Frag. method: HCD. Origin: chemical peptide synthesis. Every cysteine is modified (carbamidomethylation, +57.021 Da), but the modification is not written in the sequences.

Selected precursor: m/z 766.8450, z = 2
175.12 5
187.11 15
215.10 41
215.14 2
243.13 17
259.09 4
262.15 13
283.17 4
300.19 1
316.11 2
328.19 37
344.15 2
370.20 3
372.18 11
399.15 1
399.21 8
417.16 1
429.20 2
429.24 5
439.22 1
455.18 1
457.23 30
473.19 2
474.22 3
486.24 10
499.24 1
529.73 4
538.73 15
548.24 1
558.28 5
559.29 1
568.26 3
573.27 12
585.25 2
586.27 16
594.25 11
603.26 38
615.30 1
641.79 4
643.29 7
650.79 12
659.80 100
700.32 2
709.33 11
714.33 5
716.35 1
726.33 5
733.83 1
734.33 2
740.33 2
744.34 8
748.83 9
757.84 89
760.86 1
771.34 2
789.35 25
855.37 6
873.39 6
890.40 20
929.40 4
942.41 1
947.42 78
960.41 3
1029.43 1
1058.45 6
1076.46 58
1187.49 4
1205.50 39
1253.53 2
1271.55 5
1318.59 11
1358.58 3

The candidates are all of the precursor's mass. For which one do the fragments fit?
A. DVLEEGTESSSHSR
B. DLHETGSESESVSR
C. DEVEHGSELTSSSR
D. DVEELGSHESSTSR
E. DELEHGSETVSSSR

Final answer: A, DVLEEGTESSSHSR. A count of matched b and y ions gives 26 for A, 6 for B, 7 for C, 15 for D and 5 for E.

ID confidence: high
Ions assigned:
ion	m/z
y12^2	659.80
p-H2O^2	757.84
y9	947.42
y10	1076.46
b2	215.10
y11	1205.50
y11^2	603.26
b3	328.19
b4	457.23
y7	789.35
y8	890.40
int(LE)	243.13
b5	586.27
y10^2	538.73
a2	187.11
y2	262.15
y5	573.27
y12-H2O^2	650.79
int(LEE)	372.18
y13^2	709.33
y12	1318.59
y11-H2O^2	594.25
y4	486.24
b7	744.34
y3	399.21
b6	643.29
b8-H2O	855.37
b8	873.39
y10-H2O	1058.45
b7-H2O	726.33
a5	558.28
a4	429.24
y1	175.12
b12	1271.55
int(EE)	259.09
y11-H2O	1187.49
y9-H2O	929.40
y10-H2O^2	529.73
b9	960.41
y9^2	474.22
b13	1358.58
b5-H2O	568.26
int(LE-CO)	215.14
b12-H2O	1253.53
y7-H2O	771.34
int(EEG)	316.11
int(LEEG)	429.20
y13-H2O^2	700.32
b9-H2O	942.41
a3	300.19
b4-H2O	439.22
a6	615.30
b10-H2O	1029.43
a7	716.35
int(EEGT)	417.16